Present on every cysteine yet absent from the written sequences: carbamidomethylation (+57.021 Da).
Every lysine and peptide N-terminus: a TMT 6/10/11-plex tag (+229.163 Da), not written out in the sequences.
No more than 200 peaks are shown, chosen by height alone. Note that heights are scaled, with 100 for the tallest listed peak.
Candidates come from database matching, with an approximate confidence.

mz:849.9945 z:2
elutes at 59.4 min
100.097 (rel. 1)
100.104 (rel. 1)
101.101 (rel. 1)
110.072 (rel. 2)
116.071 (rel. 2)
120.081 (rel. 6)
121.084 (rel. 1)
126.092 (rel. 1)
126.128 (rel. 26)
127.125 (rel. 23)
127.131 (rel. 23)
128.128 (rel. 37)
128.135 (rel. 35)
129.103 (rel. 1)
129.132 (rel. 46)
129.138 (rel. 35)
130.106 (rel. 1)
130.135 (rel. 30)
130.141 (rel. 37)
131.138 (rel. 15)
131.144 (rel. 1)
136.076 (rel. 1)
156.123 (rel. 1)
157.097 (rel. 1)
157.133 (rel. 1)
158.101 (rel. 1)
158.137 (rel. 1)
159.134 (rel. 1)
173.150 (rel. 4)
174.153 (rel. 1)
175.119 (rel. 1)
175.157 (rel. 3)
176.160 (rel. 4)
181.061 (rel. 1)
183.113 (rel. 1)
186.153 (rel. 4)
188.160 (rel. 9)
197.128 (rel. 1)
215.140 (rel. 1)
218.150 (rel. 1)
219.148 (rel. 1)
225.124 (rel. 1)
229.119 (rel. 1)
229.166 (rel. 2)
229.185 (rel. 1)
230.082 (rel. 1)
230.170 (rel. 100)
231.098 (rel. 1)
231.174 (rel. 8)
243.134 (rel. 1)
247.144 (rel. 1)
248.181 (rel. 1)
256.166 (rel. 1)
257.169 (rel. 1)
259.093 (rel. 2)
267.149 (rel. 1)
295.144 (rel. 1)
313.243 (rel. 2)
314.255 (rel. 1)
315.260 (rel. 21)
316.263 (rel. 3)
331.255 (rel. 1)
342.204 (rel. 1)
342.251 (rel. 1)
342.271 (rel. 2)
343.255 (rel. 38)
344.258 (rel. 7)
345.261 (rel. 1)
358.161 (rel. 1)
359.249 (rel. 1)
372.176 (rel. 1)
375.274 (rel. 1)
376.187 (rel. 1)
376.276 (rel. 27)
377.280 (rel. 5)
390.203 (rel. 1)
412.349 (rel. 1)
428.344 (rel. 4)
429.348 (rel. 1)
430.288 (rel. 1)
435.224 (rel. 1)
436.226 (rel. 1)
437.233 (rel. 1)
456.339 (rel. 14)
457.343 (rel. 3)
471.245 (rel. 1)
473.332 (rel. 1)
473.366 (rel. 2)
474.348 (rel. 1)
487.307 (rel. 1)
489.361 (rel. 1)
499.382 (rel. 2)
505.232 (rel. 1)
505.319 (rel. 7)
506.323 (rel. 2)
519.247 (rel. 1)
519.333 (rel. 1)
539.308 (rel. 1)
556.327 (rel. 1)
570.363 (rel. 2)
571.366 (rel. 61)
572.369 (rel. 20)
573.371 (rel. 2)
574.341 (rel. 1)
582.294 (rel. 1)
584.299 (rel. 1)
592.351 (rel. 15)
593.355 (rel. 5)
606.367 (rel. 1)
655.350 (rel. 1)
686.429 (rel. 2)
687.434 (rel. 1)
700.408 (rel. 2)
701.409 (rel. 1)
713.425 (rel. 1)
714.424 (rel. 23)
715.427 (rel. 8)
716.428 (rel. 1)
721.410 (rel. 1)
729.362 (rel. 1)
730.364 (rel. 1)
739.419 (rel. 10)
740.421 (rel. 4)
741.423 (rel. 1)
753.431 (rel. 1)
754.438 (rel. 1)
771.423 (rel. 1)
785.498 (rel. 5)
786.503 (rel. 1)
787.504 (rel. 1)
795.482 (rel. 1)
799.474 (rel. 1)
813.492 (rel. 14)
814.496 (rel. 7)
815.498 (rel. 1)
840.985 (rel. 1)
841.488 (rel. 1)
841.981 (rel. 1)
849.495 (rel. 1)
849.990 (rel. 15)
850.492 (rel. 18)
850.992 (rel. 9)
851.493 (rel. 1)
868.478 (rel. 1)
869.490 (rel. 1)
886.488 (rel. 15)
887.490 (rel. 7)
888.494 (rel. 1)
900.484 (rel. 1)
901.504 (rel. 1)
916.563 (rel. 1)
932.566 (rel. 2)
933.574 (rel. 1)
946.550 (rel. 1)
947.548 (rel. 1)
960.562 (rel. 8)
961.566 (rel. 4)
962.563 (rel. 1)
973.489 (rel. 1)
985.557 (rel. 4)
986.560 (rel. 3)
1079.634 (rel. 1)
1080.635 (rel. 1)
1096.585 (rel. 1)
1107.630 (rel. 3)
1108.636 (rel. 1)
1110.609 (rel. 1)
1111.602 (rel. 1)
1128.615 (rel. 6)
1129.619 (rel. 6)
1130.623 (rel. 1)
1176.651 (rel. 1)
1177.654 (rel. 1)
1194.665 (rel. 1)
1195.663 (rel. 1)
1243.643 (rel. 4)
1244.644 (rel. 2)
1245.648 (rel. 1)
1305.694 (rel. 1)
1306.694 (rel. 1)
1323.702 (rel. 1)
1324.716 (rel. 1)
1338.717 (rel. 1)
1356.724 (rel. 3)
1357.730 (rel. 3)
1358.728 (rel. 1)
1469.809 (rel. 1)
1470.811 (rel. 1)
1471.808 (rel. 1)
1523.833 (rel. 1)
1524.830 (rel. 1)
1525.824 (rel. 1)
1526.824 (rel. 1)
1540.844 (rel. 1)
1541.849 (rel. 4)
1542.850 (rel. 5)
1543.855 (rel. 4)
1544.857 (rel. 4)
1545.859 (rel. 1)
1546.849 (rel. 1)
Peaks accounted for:
120.081  imm F
121.084  imm F iso1
126.128  reporter
127.125  reporter
127.131  reporter
128.128  reporter
128.135  reporter
129.132  reporter
129.138  reporter
130.135  reporter
130.141  reporter
131.138  reporter
131.144  reporter
215.140  internal E(+14.02)V-28
219.148  internal VF-28
225.124  internal E(+14.02)V-18
229.119  internal LD
230.170  intact tag
231.098  internal DE(+14.02)-28
231.174  intact tag iso1
243.134  internal E(+14.02)V
247.144  internal VF
259.093  internal DE(+14.02)
267.149  internal FF-28
295.144  internal FF
315.260  a1
316.263  a1 iso1
343.255  b1
344.258  b1 iso1
345.261  b1 iso2
358.161  internal DE(+14.02)V
359.249  y1-17
372.176  internal LDE(+14.02)
376.276  y1
377.280  y1 iso1
390.203  internal E(+14.02)VF
428.344  a2
429.348  a2 iso1
456.339  b2
457.343  b2 iso1
471.245  internal LDE(+14.02)V
487.307  y2-18
505.232  internal DE(+14.02)VF
505.319  y2
506.323  y2 iso1
571.366  b3
572.369  b3 iso1
573.371  b3 iso2
574.341  y3-18
592.351  y3
593.355  y3 iso1
686.429  a4
687.434  a4 iso1
714.424  b4
715.427  b4 iso1
716.428  b4 iso2
721.410  y4-18
739.419  y4
740.421  y4 iso1
741.423  y4 iso2
785.498  a5
786.503  a5 iso1
787.504  a5 iso2
795.482  b5-18
813.492  b5
814.496  b5 iso1
815.498  b5 iso2
840.985  prec-18^2+
841.488  prec-18^2+ iso1
849.990  prec^2+
850.492  prec^2+ iso1
850.992  prec^2+ iso2
851.493  prec^2+ iso3
868.478  y5-18
886.488  y5
887.490  y5 iso1
888.494  y5 iso2
932.566  a6
933.574  a6 iso1
960.562  b6
961.566  b6 iso1
962.563  b6 iso2
985.557  y6
986.560  y6 iso1
1079.634  a7
1080.635  a7 iso1
1107.630  b7
1108.636  b7 iso1
1110.609  y7-18
1128.615  y7
1129.619  y7 iso1
1130.623  y7 iso2
1176.651  b8-18
1177.654  b8-18 iso1
1194.665  b8
1195.663  b8 iso1
1243.643  y8
1244.644  y8 iso1
1245.648  y8 iso2
1305.694  b9-18
1323.702  b9
1324.716  b9 iso1
1338.717  y9-18
1356.724  y9
1357.730  y9 iso1
1358.728  y9 iso2
Potential peptides:
1. LLDE(+14.02)VFFSEK (0.90)
Modifications: methylation on E4
Elemental formula: C75[13C]8H129N13[15N]2O22
Precursor mass error: +5.8 ppm
Bonds covered: 9 of 9
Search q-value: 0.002
Protein: Proteasome subunit alpha type-4 (Psma4, Q9R1P0)
Location: 55-64
Species: Mus musculus
Measured neutral mass: 1697.974 Da

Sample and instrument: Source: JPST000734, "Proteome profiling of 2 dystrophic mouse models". The biological material was derived from Mus musculus. Recorded for this sample: strain: C57BL/6 background; material: tibialis anterior muscle; health: mixed: healthy and Duchenne muscular dystrophy models; multiplexed genotypes: wild type, mdx, mdx52 (3 mice each); fraction: IEF fraction 41. The proteins were cleaved with trypsin. Fragmentation was carried out by HCD, with Q Exactive as the instrument.